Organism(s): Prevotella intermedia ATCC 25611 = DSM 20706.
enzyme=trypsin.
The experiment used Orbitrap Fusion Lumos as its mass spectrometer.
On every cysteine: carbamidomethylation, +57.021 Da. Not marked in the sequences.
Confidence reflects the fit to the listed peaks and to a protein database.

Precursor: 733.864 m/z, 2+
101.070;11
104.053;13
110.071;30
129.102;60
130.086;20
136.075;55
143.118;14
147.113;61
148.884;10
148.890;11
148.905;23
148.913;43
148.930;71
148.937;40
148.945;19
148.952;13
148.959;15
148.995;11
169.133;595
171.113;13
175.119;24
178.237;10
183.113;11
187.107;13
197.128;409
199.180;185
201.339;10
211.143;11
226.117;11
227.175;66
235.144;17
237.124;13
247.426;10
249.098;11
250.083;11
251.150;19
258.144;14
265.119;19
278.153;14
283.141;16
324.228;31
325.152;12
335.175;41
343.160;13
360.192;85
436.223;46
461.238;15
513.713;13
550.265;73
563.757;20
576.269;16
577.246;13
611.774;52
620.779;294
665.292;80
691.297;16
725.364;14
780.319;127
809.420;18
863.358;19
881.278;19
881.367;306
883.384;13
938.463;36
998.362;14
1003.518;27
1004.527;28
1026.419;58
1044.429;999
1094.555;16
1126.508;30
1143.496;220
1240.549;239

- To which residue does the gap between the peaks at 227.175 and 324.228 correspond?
  The spacing comes out at 97.053. That corresponds to proline (P), residue mass 97.053.

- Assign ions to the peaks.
  104.053: Imm-M | 129.102: y1-H2O | 130.086: y1-NH3 | 136.075: Imm-Y | 147.113: y1 | 169.133: int. PV-CO | 197.128: int. PV | 199.180: a2 | 211.143: int. LP | 227.175: b2 | 237.124: int. YT-CO | 265.119: int. YT | 278.153: y2 | 324.228: b3 | 335.175: y3 | 360.192: int. PVY | 436.223: y4 | 461.238: int. PVYT | 513.713: y9-H2O²⁺ | 550.265: y5 | 576.269: int. PVYTD | 611.774: y11-H2O²⁺ | 620.779: y11²⁺ | 665.292: y6 | 691.297: int. PVYTDD | 780.319: y7 | 863.358: y8-H2O | 881.367: y8 | 1026.419: y9-H2O | 1044.429: y9 | 1143.496: y10 | 1240.549: y11

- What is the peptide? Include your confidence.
  LLPVYTDDNTGMK
ID confidence: almost certain, 99%

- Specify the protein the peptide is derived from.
  Phosphate-binding protein (CUB97_07545, A0A2M8MA48), residues 68 to 80 (shared; other genes: 8).

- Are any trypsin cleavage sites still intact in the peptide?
  It has none.

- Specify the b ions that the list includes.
  b2 and b3.

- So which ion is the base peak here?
  The peak at m/z 1044.429 is the ion y9, which here means the last 9 residues (YTDDNTGMK), charge 1+.